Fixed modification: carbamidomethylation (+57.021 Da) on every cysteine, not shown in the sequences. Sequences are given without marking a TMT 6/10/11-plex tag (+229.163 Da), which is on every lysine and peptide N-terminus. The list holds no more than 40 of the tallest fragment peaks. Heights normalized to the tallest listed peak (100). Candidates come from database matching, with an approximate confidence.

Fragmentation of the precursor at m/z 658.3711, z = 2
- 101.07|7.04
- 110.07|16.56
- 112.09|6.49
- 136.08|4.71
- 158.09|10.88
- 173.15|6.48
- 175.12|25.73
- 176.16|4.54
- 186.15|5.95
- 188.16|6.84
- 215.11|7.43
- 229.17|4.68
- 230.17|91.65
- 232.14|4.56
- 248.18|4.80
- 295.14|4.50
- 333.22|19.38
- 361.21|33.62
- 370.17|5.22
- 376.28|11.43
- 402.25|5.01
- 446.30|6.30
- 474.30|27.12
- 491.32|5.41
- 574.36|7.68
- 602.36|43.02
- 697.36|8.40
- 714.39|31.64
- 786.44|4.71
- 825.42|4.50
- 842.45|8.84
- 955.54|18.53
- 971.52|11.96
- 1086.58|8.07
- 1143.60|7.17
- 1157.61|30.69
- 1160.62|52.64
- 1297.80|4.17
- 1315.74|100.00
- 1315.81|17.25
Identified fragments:
* 175.12 = y1
* 232.14 = y2
* 402.25 = y4
* 714.39 = y7
* 842.45 = y8
* 955.54 = y9
* 361.21 = b1
* 474.30 = b2
* 602.36 = b3
* 786.44 = b5
* 971.52 = b7
* 158.09 = y1-NH3
* 215.11 = y2-NH3
* 697.36 = y7-NH3
* 825.42 = y8-NH3
* 333.22 = a1
* 446.30 = a2
* 574.36 = a3
* 1315.74 = precursor
* 370.17 = internal-PSQG
* 101.07 = Q immonium
* 112.09 = R-NH3 immonium
* 230.17 = cleaved tag
ID: MLQPSQGLGR
Chance of being right: 0.99
Formula: C53[13C]4H99N16[15N]O16S; Mass error: -0.3 ppm; Share of listed intensity explained: 71%; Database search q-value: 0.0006; Protein's organism: Homo sapiens; Measured neutral mass: 1314.728 Da; Residues whose order the peaks leave open: P4-S5

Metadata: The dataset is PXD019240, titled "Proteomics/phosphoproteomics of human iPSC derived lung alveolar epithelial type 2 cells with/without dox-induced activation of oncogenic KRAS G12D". Sample origin: Homo sapiens. Sample conditions: strain: iPSC line with NKX2-1 GFP and SFTPC tdTomato reporters; material: iPSC-derived alveolar epithelial type 2 cells; genotype: doxycycline-inducible KRAS G12D in AAVS1; extract: whole proteome; tmt mix: doxycycline vs vehicle. Digestion of the proteins employed trypsin. Measurements were performed with Q Exactive HF-X as the instrument. Charge deconvolution was applied to those fragments whose charge was readable.